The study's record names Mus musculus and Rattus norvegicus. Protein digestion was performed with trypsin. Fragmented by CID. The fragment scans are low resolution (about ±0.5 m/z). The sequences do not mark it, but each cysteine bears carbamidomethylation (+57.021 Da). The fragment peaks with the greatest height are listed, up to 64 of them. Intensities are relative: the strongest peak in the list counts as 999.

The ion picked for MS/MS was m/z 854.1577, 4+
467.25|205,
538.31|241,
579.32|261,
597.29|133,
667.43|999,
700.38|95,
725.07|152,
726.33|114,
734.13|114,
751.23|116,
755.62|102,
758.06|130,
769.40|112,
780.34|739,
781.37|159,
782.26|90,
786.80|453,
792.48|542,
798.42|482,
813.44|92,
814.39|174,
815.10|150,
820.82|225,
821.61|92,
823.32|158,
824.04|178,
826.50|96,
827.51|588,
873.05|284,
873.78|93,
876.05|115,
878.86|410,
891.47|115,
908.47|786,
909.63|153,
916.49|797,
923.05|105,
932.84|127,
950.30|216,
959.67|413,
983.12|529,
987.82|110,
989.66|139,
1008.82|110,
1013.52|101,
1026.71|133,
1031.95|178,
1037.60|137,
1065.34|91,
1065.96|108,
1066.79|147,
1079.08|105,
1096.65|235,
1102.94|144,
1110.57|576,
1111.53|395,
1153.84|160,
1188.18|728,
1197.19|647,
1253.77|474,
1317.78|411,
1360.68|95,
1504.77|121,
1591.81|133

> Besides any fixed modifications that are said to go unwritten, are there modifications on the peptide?
No.

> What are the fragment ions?
467.25: y3 +YER
538.31: y4 +A
667.43: y5 +E
780.34: y6 +I
908.47: y7 +Q
579.32: y14+++
932.84: y15++ +Q
989.66: y25+++
1065.96: y27+++ +TQ
726.33: b13++
1096.65: b19++
1153.84: b20++ +N
1197.19: b21++ +S
798.42: b21+++
1253.77: b22++ +L
1317.78: b23++ +Q
878.86: b23+++
959.67: b25+++ +IE
983.12: b26+++ +A
891.47: y7-NH3
1188.18: b21-H2O++
781.37: y6 M+1
909.63: y7 M+1

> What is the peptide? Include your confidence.
SMTQSNTLTKDEDVQRDLENSLQIEAYER, secure

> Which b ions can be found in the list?
b13, b19, b20, b21, b22, b23, b25 and b26.

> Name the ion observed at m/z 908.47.
At m/z 908.47: y7, corresponding to the last 7 residues (QIEAYER), charge 1+.

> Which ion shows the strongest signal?
The signal at m/z 667.43 corresponds to y5, namely the last 5 residues (EAYER), charge 1+.